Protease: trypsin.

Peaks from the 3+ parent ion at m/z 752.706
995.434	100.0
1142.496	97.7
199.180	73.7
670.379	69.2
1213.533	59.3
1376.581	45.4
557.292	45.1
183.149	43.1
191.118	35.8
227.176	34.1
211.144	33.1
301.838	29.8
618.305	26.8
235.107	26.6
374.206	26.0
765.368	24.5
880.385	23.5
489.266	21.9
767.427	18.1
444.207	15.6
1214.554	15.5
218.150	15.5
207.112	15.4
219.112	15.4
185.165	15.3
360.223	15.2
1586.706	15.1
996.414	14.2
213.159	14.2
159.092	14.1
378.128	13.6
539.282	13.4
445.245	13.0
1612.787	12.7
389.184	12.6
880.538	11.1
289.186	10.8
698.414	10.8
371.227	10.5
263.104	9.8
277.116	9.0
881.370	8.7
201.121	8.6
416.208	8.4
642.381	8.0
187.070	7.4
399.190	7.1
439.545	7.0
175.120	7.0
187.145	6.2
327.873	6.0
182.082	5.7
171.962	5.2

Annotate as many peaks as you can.
y2 +AK = 218.150, y3 +A = 289.186, y4 +A = 360.223, y5 +E = 489.266, y6 +E = 618.305, y7 +F = 765.368, y9 +DD = 995.434, y10 +F = 1142.496, y11 +A = 1213.533, y12 +Y = 1376.581, y14 +PL = 1586.706, b2 +II = 227.176, b6 = 557.292, b7 +L = 670.379, b8 +P = 767.427, y2-NH3 = 201.121, b6-H2O = 539.282, a2 = 199.180, a7 = 642.381, int(LP-CO) = 183.149, int(AD) = 187.070, int(AF-CO) = 191.118, int(YA-CO) = 207.112, int(LP) = 211.144, int(AF) = 219.112, int(YA) = 235.107, int(FD) = 263.104, int(FE) = 277.116, int(PLY) = 374.206, int(FDD) = 378.128, int(PLYA) = 445.245

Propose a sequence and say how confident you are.
IIADSGLPLYAFDDFEEAAAK
Confidence: secure
Other contenders: nothing close